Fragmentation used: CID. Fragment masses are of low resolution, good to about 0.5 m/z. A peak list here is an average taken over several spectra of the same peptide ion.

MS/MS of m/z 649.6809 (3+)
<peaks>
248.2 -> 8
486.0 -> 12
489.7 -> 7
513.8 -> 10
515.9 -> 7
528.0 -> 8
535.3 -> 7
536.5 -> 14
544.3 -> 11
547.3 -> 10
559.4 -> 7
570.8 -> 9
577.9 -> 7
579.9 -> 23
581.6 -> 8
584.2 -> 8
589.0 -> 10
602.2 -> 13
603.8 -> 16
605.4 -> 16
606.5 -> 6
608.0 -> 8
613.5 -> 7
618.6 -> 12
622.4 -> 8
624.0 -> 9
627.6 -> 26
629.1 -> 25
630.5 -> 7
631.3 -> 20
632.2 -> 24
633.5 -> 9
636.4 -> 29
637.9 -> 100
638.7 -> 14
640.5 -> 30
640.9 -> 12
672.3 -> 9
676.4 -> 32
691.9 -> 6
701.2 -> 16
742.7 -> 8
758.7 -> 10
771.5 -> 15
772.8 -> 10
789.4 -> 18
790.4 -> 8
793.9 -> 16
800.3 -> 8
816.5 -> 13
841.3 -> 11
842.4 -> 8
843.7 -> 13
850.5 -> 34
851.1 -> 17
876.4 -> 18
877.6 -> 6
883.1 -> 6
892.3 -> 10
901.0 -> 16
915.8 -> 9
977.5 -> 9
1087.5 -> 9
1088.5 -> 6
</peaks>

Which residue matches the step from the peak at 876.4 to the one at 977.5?
The match is threonine (T): gap 101.1, residue mass 101.0.

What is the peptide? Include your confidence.
DKSDLLVAGATSIEDALTK (prob. 99%)

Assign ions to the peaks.
248.2 (y2) | 486.0 (b10 2+) | 515.9 (y10-H2O 2+) | 536.5 (b11 2+) | 547.3 (y5) | 559.4 (b5) | 579.9 (b12 2+ or y12-H2O 2+) | 589.0 (y12 2+) | 636.4 (b13 2+) | 637.9 (y13 2+) | 672.3 (b6) | 676.4 (y6) | 691.9 (b14-H2O 2+) | 701.2 (b14 2+) | 758.7 (b15 2+) | 771.5 (b7) | 789.4 (y7) | 790.4 (y7 M+1) | 793.9 (b16 2+) | 850.5 (b17 2+) | 876.4 (y8) | 877.6 (y8 M+1) | 901.0 (b18 2+) | 977.5 (y9)

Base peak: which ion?
The ion y13 2+ gives the peak at m/z 637.9; it corresponds to the last 13 residues (VAGATSIEDALTK), charge 2+.

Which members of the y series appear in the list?
y2, y5, y6, y7, y8, y9, y12 and y13.

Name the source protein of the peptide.
Putative redox protein fmp46, mitochondrial (fmp46, Q9UTA2), residues 66 to 84.

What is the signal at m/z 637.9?
m/z 637.9: y13 2+, the last 13 residues (VAGATSIEDALTK), charge 2+.